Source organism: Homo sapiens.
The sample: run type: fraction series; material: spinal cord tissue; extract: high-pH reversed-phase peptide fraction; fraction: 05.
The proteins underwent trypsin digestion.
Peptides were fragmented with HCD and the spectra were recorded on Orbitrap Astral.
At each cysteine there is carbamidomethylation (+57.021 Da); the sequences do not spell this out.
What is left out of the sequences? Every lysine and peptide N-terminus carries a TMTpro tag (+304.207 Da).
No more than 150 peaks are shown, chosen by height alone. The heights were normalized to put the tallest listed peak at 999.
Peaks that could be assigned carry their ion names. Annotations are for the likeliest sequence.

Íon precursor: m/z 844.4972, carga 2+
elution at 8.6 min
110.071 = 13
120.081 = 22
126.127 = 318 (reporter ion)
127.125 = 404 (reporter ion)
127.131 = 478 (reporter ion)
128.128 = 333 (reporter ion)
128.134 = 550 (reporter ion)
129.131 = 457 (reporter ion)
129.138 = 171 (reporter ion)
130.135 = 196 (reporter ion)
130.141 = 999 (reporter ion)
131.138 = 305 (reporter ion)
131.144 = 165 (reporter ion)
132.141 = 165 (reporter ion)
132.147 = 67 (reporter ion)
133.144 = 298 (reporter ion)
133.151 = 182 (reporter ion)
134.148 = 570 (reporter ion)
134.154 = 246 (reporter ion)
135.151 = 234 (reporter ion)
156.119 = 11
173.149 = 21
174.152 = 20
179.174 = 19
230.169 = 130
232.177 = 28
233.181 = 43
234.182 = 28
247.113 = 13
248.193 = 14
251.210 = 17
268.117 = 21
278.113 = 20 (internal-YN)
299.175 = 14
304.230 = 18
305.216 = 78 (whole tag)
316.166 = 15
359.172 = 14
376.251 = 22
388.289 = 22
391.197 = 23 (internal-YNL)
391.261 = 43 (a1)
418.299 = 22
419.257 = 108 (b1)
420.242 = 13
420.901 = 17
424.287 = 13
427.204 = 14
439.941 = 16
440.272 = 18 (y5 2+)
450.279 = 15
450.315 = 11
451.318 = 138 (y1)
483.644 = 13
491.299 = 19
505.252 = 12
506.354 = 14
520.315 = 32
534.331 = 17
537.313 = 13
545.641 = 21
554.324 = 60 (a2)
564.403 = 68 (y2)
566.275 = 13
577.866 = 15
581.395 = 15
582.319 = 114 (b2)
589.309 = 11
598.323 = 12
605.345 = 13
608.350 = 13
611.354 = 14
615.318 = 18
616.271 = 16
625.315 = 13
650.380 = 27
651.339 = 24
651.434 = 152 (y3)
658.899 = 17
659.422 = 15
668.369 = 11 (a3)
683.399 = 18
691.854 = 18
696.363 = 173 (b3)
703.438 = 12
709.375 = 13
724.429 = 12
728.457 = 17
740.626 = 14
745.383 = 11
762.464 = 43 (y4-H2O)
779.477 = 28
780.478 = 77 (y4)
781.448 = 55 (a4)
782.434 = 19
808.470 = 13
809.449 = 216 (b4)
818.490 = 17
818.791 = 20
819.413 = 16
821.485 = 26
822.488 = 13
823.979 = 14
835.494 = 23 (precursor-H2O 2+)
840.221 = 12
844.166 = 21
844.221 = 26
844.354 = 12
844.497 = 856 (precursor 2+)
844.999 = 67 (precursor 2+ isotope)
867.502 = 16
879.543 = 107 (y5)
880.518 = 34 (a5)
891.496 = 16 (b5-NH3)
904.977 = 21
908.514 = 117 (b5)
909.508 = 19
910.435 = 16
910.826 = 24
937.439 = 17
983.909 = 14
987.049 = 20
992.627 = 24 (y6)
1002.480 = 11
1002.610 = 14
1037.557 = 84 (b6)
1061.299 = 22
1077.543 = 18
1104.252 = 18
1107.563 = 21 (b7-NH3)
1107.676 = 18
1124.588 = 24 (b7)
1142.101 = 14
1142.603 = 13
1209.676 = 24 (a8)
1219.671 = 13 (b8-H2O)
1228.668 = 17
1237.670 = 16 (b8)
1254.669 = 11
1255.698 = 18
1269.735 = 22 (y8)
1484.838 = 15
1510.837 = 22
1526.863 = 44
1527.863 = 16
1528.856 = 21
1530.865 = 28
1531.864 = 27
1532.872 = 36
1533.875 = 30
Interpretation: NYNLVESLK
Conf.: secure, 99%
Not ruled out: none in contention
Elemental formula: C64[13C]14H128N14[15N]4O22 | Calculated monoisotopic mass: 1686.9802 Da | Error: -0.2 ppm | Matched intensity: 82% | Cleavages seen: 8 of 8 | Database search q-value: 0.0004 | Organism: Homo sapiens | Measured neutral mass: 1686.980 Da | Stretches of unproven order: none